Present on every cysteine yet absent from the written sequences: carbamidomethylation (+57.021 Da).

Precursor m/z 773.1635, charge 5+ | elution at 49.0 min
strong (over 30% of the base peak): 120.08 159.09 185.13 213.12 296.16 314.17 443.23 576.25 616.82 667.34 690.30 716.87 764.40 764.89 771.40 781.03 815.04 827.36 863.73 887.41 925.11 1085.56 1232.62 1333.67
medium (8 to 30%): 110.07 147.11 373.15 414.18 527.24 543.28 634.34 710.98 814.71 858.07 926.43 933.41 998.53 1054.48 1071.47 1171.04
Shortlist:
#1 WGELETGNTTIAFTPIHQHETDDLTGAVHNPGSCR [high, 90%]
Modifications: only the fixed ones; Formula: C165H249N49O57S; Calculated mass: 3860.7813 Da; Intensity explained: 54%; Backbone bonds with an ion: 13 of 34; From protein: VOC domain-containing protein (LOC100527071, C6T374); Position in protein: 43-77; Species: Glycine max
Labelled peaks:
- 887.41: y24 3+
- 781.03: y21 3+
- 576.25: y5
- 863.73: y23 3+
- 690.30: y6
- 159.09: imm. W
- 815.04: y22 3+ 13C
- 827.36: y7
- 925.11: y25 3+
- 120.08: imm. F
- 185.13: internal-IA
- 1171.04: y21 2+
- 1071.47: b10-H2O
- 814.71: y22 3+
- 373.15: b3
- 1054.48: y10
- 110.07: imm. H
- 414.18: y7 2+
- 933.41: y17 2+
- 710.98: y19 3+
- 926.43: y8

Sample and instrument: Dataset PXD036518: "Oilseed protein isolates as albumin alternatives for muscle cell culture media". Conditions of this sample: organism: Glycine max; material: soybean protein isolate; extract: alkaline extraction, acid precipitation, soluble at pH 7.2, ultrafiltration 3 kDa. Enzymatic digestion was performed using trypsin. Which instrument and fragmentation? Orbitrap Exploris 480 and HCD.